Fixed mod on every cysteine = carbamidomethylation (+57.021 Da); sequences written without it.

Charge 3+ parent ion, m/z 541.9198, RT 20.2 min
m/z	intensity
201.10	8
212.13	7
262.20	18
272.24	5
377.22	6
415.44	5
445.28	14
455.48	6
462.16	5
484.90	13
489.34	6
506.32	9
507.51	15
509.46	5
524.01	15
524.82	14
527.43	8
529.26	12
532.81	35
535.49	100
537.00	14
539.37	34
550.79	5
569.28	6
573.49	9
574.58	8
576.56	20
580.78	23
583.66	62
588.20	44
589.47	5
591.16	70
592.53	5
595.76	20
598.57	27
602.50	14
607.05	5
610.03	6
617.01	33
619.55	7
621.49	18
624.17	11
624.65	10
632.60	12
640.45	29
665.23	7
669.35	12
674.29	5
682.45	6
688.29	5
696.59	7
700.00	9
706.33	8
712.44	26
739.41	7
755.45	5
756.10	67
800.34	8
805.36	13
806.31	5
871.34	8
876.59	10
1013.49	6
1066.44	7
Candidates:
#1 ISCYSHASSADIGQK [high, 99%]
Chemical formula: C67H106N20O25S
Mass error: +1.0 ppm
Intensity explained: 24%
From protein: DNA polymerase kappa (Polk, Q9QUG2)
Residues: 656-670
Protein's organism: Mus musculus
Residues the ladder does not order: S8-A10, I12-Q14
Fragment matches:
201.10	8	b2
212.13	7	unassigned
262.20	18	unassigned
272.24	5	unassigned
377.22	6	unassigned
415.44	5	unassigned
445.28	14	y4
455.48	6	unassigned
462.16	5	unassigned
484.90	13	unassigned
489.34	6	unassigned
506.32	9	b4-H2O
507.51	15	y10++
509.46	5	unassigned
524.01	15	b4 or b10-H2O++
524.82	14	unassigned
527.43	8	unassigned
529.26	12	unassigned
532.81	35	b10++
535.49	100	unassigned
537.00	14	unassigned
539.37	34	unassigned
550.79	5	y11++
569.28	6	unassigned
573.49	9	unassigned
574.58	8	unassigned
576.56	20	unassigned
580.78	23	unassigned
583.66	62	unassigned
588.20	44	unassigned
589.47	5	unassigned
591.16	70	unassigned
592.53	5	unassigned
595.76	20	unassigned
598.57	27	unassigned
602.50	14	unassigned
607.05	5	unassigned
610.03	6	unassigned
617.01	33	unassigned
619.55	7	unassigned
621.49	18	unassigned
624.17	11	unassigned
624.65	10	unassigned
632.60	12	y12++
640.45	29	unassigned
665.23	7	unassigned
669.35	12	unassigned
674.29	5	unassigned
682.45	6	unassigned
688.29	5	unassigned
696.59	7	unassigned
700.00	9	unassigned
706.33	8	unassigned
712.44	26	y13++
739.41	7	b14++
755.45	5	unassigned
756.10	67	y14++
800.34	8	unassigned
805.36	13	y8
806.31	5	y8 iso1
871.34	8	unassigned
876.59	10	y9
1013.49	6	y10
1066.44	7	unassigned

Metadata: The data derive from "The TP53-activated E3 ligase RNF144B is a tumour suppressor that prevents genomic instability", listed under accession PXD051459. The sample was obtained from Mus musculus. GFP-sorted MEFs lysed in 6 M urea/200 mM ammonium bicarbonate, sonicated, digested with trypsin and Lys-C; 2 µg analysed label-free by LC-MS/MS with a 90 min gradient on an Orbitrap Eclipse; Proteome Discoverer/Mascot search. Sample conditions: material: oncogene-expressing (E1A, HRas G12V) mouse embryonic fibroblasts; genotype: Rnf144b knockdown (shRNA); medium: DMEM with 10% FBS. Enzyme used for proteolysis: trypsin. Recorded with HCD fragmentation (instrument: Orbitrap Eclipse). Fragments were measured at unit resolution, so match them within 0.5 m/z.